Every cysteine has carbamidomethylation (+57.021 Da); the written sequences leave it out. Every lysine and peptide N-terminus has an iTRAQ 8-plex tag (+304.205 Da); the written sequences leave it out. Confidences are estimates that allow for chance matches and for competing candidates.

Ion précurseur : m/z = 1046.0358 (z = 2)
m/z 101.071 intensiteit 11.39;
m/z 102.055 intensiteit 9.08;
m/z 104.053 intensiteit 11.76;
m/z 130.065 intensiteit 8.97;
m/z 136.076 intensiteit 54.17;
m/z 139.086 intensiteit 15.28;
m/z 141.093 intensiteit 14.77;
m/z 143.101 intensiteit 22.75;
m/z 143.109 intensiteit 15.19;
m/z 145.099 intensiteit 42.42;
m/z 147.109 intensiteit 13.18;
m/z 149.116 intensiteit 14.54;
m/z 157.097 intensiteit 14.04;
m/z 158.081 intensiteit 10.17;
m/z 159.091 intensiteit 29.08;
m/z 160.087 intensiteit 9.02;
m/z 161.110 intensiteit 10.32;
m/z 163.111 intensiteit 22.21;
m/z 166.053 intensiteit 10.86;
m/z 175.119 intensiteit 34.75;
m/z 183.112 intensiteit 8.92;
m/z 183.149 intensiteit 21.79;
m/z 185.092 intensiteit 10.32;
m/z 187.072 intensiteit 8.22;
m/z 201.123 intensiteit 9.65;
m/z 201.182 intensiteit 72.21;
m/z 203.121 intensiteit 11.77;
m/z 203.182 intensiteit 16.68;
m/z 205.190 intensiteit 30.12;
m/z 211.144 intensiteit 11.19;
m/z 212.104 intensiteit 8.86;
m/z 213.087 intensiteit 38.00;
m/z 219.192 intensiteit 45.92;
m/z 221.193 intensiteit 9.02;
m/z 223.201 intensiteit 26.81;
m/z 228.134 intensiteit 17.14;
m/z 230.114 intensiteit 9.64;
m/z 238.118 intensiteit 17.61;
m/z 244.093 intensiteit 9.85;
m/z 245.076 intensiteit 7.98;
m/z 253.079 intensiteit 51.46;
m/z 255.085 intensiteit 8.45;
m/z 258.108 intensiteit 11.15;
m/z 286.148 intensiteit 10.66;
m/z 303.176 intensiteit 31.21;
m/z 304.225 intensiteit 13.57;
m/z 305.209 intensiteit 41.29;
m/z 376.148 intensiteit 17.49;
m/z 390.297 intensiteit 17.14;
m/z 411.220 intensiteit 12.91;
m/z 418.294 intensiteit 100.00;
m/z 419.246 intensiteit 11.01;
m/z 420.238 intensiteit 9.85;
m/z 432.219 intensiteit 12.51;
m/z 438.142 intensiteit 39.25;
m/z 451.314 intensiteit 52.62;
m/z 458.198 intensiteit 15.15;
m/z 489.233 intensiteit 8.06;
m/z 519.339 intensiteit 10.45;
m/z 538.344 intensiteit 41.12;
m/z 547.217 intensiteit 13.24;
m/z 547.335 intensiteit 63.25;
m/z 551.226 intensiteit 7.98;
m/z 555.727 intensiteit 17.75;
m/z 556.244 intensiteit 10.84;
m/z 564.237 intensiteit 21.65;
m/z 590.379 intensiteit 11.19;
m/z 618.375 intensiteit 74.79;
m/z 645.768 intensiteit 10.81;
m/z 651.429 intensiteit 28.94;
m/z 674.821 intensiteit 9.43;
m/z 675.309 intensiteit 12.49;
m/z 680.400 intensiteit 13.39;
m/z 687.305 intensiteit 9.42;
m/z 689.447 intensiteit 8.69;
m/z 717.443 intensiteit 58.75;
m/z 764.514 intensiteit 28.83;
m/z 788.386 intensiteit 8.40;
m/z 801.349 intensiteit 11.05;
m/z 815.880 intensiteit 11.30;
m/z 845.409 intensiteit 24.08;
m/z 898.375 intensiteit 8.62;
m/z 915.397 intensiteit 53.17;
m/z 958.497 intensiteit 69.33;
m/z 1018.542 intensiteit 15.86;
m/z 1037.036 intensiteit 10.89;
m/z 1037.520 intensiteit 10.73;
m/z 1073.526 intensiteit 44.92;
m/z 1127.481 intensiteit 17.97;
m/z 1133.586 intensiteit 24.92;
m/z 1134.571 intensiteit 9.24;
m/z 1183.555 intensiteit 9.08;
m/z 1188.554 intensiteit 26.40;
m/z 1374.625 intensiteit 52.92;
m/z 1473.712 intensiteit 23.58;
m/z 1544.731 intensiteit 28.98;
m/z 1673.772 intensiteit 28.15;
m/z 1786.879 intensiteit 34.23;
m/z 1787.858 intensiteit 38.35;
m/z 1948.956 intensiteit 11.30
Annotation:
175.12	y1
303.18	y2
432.22	y3
675.31	y5
788.39	y6
845.41	y7
958.50	y8
1073.53	y9
1188.55	y10
1374.63	y11
1473.71	y12
1544.73	y13
1673.77	y14
418.29	b1
547.34	b2
618.38	b3
717.44	b4
1018.54	b6
1133.59	b7
286.15	y2-NH3
390.30	a1
519.34	a2
590.38	a3
689.45	a4
1037.04	parent-H2O(2+)
1037.52	parent-NH3(2+)
101.07	immonium Q
102.06	immonium E
159.09	immonium W
Proposed peptides:
1. LEAVWDDIGLNEEQR | 99%
Formula: C84[13C]7H143N24[15N]O31
Calculated monoisotopic mass: 2090.0587 Da
Bonds covered: 13 of 14
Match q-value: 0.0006
Protein: Protein regulator of cytokinesis 1 (C7M84_004626, A0A423TK29)
Precursor neutral mass: 2090.057 Da
Stretches of unproven order: N11-E12

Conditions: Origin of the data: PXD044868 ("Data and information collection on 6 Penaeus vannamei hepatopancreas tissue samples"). The material is from Penaeus vannamei. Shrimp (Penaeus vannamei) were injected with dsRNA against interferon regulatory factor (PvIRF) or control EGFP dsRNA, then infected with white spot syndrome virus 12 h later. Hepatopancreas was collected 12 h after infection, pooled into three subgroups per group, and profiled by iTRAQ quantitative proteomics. Sample conditions: material: hepatopancreas; treatment: white spot syndrome virus infection; time: 12 h post infection. The digestion used trypsin. Which instrument? Q Exactive HF.